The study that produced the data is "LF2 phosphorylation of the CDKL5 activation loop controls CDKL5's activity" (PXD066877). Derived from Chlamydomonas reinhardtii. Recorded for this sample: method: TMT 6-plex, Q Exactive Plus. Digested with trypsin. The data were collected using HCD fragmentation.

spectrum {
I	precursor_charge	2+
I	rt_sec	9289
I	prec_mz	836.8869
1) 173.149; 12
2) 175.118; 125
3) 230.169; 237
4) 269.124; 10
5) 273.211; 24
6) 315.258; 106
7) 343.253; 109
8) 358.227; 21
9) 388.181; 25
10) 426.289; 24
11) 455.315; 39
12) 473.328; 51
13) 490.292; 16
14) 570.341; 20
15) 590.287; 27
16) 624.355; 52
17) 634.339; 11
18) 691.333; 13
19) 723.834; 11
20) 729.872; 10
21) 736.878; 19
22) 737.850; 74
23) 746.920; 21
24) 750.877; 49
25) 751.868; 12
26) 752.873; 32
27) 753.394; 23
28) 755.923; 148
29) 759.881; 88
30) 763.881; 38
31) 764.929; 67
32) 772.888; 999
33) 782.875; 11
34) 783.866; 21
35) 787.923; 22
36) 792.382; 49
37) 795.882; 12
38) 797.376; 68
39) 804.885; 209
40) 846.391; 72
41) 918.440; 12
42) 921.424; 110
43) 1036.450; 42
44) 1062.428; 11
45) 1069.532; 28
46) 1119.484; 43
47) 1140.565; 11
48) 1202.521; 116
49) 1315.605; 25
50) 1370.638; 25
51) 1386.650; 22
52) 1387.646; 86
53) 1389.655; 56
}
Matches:
- [TMT6plex]-LM[Oxidation]M[Oxidation]DETTNATER (99%)
Chemical formula: C63[13C]4H114N17[15N]O27S2; Error: -3.2 ppm; Explained intensity: 32%; Backbone bonds with an ion: 8 of 11
Peak annotations: 175.118 y1, 230.169 whole tag, 315.258 a1, 343.253 b1, 388.181 y3-17, 426.289 b2-64, 490.292 b2, 590.287 y5, 691.333 y6, 792.382 y7, 804.885 p-64^2, 918.440 b6-64, 921.424 y8, 1036.450 y9, 1119.484 y10-64